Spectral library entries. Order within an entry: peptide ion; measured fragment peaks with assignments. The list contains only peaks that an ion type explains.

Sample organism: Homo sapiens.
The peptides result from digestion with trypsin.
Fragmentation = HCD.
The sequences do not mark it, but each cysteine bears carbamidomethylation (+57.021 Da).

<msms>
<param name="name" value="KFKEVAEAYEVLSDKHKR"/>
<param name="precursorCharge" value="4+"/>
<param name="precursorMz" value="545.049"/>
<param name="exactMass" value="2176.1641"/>
<mz_values>136.076 173.092 175.119 183.112 201.087 201.124 207.113 220.641 235.108 265.118 276.171 284.687 293.113 303.216 364.149 385.717 392.182 425.566 433.257 440.273 442.259 452.251 491.794 515.296 516.283 540.794 541.043 547.310 556.314 568.369 629.336 632.377 637.846 673.364 683.392 703.413 728.879 729.381 737.885 770.426 773.403 832.455 883.513 887.458 887.964 903.491 982.580 1111.625</mz_values>
<intensity_values>0.62 0.13 0.41 0.10 0.25 0.18 0.25 0.11 0.16 0.23 0.16 0.22 0.37 0.17 0.15 0.38 0.16 0.16 0.10 0.45 0.66 0.10 0.85 0.10 0.09 0.42 0.52 0.52 1.00 0.39 0.14 0.14 0.92 0.97 0.22 0.16 0.16 0.19 0.47 0.74 0.30 0.13 0.47 0.10 0.15 0.22 0.18 0.10</intensity_values>
<assignment>"immonium Y" "int. AE-CO" "y1" "int. LS-H2O" "int. AE" "int. LS" "int. AY-CO" "y3²⁺" "int. AY" "int. YE-CO" "b2" "y4²⁺" "int. YE" "y2" "int. EAY" "y6²⁺" "int. YEV" "y10³⁺" "y7-H2O²⁺" "y3" "y7²⁺" "b8²⁺" "y8²⁺" "b4-H2O" "b4-NH3" "precursor-NH3⁴⁺" "precursor-NH3⁴⁺ 13C" "y9-H2O²⁺" "y9²⁺" "y4" "y10-NH3²⁺" "b5" "y10²⁺" "y11²⁺" "y5" "b6" "y12-H2O²⁺" "y12-H2O²⁺ 13C" "y12²⁺" "y6" "y13²⁺" "b7" "y7" "y15²⁺" "y15²⁺ 13C" "b8" "y8" "y9"</assignment>
</msms>
Estimated confidence: 0.99

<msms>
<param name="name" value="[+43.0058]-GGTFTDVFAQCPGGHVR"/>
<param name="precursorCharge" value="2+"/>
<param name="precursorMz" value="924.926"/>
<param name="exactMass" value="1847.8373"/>
<mz_values>175.119 231.109 241.093 259.103 274.187 364.149 388.161 406.174 489.208 507.217 525.299 604.241 605.324 622.250 622.340 782.374 910.429 981.466 1128.536 1227.599 1342.636 1443.672</mz_values>
<intensity_values>0.37 0.11 0.59 0.46 0.06 0.09 0.43 0.26 0.17 0.06 0.08 0.09 0.05 0.11 0.67 0.49 0.49 0.78 1.00 0.31 0.21 0.15</intensity_values>
<assignment>"y1" "a3" "b3-H2O" "b3" "y2" "int. FTD" "b4-H2O" "b4" "b5-H2O" "b5" "y5" "b6-H2O" "y6-NH3" "b6" "y6" "y7" "y8" "y9" "y10" "y11" "y12" "y13"</assignment>
</msms>
Estimated confidence: 0.99